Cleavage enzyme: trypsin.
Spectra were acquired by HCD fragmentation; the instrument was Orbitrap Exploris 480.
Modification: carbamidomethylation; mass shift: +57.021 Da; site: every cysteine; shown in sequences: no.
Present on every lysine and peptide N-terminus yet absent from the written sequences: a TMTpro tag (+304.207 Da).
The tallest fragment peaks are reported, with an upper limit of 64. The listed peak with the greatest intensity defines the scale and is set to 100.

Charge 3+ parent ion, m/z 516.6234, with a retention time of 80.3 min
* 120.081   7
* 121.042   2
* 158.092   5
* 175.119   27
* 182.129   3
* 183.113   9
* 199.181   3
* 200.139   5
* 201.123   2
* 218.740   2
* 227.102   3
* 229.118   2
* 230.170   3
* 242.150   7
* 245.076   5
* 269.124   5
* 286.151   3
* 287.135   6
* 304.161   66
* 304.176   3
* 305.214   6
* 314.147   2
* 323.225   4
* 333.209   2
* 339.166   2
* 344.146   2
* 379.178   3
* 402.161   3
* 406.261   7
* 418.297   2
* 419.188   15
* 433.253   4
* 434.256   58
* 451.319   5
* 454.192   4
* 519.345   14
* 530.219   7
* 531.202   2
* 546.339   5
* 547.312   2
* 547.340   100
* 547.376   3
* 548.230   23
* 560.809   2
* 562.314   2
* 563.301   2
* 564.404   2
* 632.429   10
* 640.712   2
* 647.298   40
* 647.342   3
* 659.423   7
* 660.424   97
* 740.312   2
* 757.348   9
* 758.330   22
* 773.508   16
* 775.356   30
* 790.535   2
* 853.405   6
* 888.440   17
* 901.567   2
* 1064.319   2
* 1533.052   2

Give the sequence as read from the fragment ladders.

From precursor m/z 516.6234 and charge 3+, the neutral mass comes to 1546.848 Da.

y ladder (C-terminus first), start = water + proton (19.018):
y1 175.119: +156.101 = R
y2 304.161: +129.042 = E
y3 419.188: +115.027 = D
y4 548.230: +129.042 = E
y5 647.298: +99.068 = V
y6 775.356: +128.058 = Q
y7 888.440: +113.084 = L/I
Last y -> MH+ (whole peptide): 659.42 = an open gap

For the b series, read from the N-terminus and start from a proton (1.007):
b1 434.256: +433.249 = E with the terminal +304.21
b2 547.340: +113.084 = L/I
b3 660.424: +113.084 = L/I
b4 773.508: +113.084 = L/I
b5 901.567: +128.059 = Q

Result: EILLQVEDER, 1546.853 Da (calculated). The mass differences alone cannot distinguish L from I.

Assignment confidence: confident
Peak assignments:
m/z 175.119: y1
m/z 304.161: y2
m/z 419.188: y3
m/z 548.230: y4
m/z 647.298: y5
m/z 775.356: y6
m/z 888.440: y7
m/z 434.256: b1
m/z 547.340: b2
m/z 660.424: b3
m/z 773.508: b4
m/z 901.567: b5
m/z 158.092: y1-17
m/z 286.151: y2-18
m/z 287.135: y2-17
m/z 402.161: y3-17
m/z 530.219: y4-18
m/z 531.202: y4-17
m/z 757.348: y6-18
m/z 758.330: y6-17
m/z 379.178: y6-18^2
m/z 406.261: a1
m/z 519.345: a2
m/z 632.429: a3
m/z 201.123: internal-VE-28
m/z 229.118: internal-VE
m/z 242.150: internal-LQ
m/z 245.076: internal-ED
m/z 344.146: internal-VED
m/z 305.214: intact tag